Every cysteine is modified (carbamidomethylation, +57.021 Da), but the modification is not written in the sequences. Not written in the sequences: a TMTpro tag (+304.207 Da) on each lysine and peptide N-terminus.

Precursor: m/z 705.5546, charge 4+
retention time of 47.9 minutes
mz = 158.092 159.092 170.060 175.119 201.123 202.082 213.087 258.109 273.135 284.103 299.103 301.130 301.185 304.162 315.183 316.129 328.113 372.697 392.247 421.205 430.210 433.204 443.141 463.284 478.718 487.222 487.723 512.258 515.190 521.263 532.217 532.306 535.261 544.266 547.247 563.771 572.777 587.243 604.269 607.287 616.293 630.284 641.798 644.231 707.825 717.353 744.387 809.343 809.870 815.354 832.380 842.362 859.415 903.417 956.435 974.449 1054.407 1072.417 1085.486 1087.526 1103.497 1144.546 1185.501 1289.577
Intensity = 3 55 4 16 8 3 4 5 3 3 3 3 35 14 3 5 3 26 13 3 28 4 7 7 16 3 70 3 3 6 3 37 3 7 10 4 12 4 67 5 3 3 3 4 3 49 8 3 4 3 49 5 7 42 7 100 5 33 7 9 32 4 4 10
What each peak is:
m/z 175.119: y1 +R
m/z 304.162: y2 +E
m/z 433.204: y3 +E
m/z 547.247: y4 +N
m/z 604.269: y5 +G
m/z 717.353: y6 +L
m/z 832.380: y7 +D
m/z 903.417: y8 +A
m/z 974.449: y9 +A
m/z 1103.497: y10 +E
m/z 1289.577: y11 +W
m/z 392.247: b1 +S
m/z 463.284: b2 +A
m/z 630.284: b3 +S[+79.9663]
m/z 842.362: b5 +PD
m/z 1072.417: b7 +DD
m/z 1185.501: b8 +L
m/z 158.092: y1-NH3
m/z 587.243: y5-NH3
m/z 815.354: y7-NH3
m/z 1085.486: y10-H2O
m/z 809.343: y15-NH3(2+)
m/z 532.306: b3-H3PO4
m/z 744.387: b5-H3PO4
m/z 859.415: b6-H3PO4
m/z 1054.407: b7-H2O
m/z 1087.526: b8-H3PO4
m/z 1144.546: b9-H3PO4
m/z 202.082: int SN
m/z 213.087: int PD
m/z 258.109: int AAD
m/z 273.135: int NW-CO
m/z 301.130: int NW
m/z 316.129: int WE
m/z 328.113: int PDD
m/z 443.141: int PDDD
m/z 159.092: imm(W)
Top candidate: SAS[+79.9663]PDDDLGSSNWEAADLGNEER (prob. 99%)
Molecular formula: C106[13C]7H173N30[15N]2O50P | Precursor error: +0.1 ppm | Intensity explained: 70% | Cleavages seen: 17 of 22 | Protein: Small acidic protein (SMAP, O00193) | Protein's organism: Homo sapiens | Order taken from the database: P4-D5, G9-N12

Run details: Organism: Homo sapiens. Digestion of the proteins employed trypsin. Spectra from Orbitrap Ascend, fragmentation method HCD.